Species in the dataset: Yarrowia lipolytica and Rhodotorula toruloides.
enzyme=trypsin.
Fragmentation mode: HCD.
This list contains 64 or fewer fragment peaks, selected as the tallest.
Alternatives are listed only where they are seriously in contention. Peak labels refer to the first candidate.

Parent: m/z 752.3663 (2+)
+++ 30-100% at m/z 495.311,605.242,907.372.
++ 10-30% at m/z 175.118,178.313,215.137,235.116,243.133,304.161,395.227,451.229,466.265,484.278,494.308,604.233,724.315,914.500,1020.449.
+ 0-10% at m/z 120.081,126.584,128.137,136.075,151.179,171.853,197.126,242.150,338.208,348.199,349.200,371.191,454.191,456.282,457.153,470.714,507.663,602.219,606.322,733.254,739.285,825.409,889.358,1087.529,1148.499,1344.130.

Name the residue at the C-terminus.
R = arginine.

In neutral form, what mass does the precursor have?
First m/z − 1.00728, then × 2: 1502.718 Da.

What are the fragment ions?
mz,ion
175.118,y1
304.161,y2
451.229,y3
602.219,y4
739.285,y5
907.372,y7
454.191,y7++
1020.449,y8
1148.499,y10
243.133,b2
484.278,b5
889.358,y7-H2O
338.208,b3-H2O
395.227,b4-H2O
466.265,b5-H2O
215.137,a2
456.282,a5
242.150,int(LGA)
120.081,F immonium

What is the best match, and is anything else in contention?
ELLGAIPAHC(+47.98)FER, 90%